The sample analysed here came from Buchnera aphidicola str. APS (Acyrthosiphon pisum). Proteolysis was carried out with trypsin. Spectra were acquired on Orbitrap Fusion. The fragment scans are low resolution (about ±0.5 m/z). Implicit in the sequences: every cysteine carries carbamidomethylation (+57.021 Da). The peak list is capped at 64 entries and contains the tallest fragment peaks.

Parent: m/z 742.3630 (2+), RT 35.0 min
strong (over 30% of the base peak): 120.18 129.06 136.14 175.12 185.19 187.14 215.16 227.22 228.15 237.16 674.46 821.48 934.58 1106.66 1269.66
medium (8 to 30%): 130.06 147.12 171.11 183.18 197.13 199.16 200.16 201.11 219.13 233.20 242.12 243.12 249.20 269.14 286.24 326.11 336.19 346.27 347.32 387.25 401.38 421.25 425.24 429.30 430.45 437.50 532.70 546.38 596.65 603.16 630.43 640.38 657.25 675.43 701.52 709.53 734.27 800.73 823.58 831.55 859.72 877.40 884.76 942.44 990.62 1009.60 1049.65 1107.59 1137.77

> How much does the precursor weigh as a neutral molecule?
1482.711 Da; that is (m/z − 1.00728) times 2.

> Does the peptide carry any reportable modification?
None to report.

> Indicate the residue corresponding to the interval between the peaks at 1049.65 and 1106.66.
The difference is 57.01, which corresponds to glycine (G), residue mass 57.02.

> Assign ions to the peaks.
ion	m/z
y(1)	175.12
y(4)	546.38
y(5)	674.46
y(6)	821.48
y(7)	934.58
y(8)	1049.65
y(9)	1106.66
y(10)	1269.66
b(2)	215.16
y(2)-H2O	286.24
b(2)-H2O	197.13
a(2)	187.14
imm(F)	120.18
imm(Y)	136.14
y(5) 13C	675.43
y(9) 13C	1107.59

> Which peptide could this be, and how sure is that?
ITYGDIFQQNER
ID confidence: secure, 99%

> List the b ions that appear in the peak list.
b2.

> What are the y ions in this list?
y1, y4, y5, y6, y7, y8, y9 and y10.

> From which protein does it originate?
Glycine--tRNA ligase alpha subunit (glyQ, P57236), residues 192 to 203.